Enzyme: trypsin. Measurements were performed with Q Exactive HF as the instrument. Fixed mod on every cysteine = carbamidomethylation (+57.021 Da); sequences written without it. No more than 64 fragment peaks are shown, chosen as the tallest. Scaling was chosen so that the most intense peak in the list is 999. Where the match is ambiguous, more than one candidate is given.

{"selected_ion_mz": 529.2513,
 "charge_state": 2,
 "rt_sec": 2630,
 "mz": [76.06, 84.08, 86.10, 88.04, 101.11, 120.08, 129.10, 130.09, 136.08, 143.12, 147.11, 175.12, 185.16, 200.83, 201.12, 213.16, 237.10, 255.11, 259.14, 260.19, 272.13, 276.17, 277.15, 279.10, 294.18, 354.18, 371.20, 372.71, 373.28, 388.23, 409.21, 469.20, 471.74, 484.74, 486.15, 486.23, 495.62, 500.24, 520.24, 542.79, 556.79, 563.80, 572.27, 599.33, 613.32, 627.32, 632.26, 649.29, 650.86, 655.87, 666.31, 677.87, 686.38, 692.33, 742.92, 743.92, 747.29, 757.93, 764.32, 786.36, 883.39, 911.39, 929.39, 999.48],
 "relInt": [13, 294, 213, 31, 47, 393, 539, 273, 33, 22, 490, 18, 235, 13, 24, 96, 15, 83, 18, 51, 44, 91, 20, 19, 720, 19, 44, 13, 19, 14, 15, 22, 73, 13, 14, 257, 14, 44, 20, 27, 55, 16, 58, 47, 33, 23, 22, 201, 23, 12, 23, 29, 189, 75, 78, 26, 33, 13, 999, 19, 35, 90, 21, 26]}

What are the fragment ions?
147.11 y1 +K
294.18 y2 +F
409.21 y3 +D
572.27 y4 +Y
786.36 y6 +VD
471.74 y7++ +R
272.13 b2 +DR
371.20 b3 +V
486.23 b4 +D
649.29 b5 +Y
764.32 b6 +D
911.39 b7 +F
129.10 y1-H2O
130.09 y1-NH3
276.17 y2-H2O
255.11 b2-NH3
354.18 b3-NH3
469.20 b4-NH3
632.26 b5-NH3
747.29 b6-NH3
88.04 a1
883.39 a7
520.24 p-H2O++
279.10 int. DY
84.08 imm. K-NH3
101.11 imm. K
120.08 imm. F
136.08 imm. Y

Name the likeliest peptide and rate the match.
DRVDYDFK (prob. 99%)

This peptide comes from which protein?
Uncharacterized protein (BATR1942_03655, A0ABM5LV06), residues 104 to 111.

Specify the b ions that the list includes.
b2, b3, b4, b5, b6 and b7.